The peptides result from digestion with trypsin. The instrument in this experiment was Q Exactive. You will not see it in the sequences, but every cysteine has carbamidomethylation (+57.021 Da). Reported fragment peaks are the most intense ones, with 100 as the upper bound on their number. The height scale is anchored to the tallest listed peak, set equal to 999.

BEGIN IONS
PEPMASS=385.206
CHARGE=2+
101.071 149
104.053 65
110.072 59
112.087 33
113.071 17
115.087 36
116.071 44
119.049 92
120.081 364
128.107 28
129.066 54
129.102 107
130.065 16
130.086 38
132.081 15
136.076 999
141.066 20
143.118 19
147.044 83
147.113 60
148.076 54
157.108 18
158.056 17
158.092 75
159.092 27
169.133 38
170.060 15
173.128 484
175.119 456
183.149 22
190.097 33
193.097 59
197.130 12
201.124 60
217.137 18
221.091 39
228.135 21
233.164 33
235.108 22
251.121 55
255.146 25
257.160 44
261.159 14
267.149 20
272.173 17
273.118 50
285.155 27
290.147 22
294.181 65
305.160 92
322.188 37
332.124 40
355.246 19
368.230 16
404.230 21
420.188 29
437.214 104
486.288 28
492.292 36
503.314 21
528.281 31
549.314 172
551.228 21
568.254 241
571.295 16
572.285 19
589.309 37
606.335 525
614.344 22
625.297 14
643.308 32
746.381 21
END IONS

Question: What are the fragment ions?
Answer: y1 +R 175.12; y2 +F 322.19; y4 +GL 492.29; y5 +G 549.31; y6 +G 606.34; b2 +YG 221.09; y1-H2O 157.11; y1-NH3 158.09; y2-NH3 305.16; y6-NH3 589.31; a2 193.10; int GGL 228.14; int LF-CO 233.16; int LF 261.16; int GGGL 285.16; imm. R-NH3 112.09; imm. F 120.08; imm. Y 136.08

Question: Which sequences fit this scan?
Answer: YGGGLFR
Assignment confidence: 90%

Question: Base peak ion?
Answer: m/z 136.076 is labelled imm. Y, which refers to the immonium ion of tyrosine.

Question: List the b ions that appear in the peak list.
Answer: b2.

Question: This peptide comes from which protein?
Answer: Calcium homeostasis protein Regucalcin (NCU00326, U9WGW9), residues 283 to 289.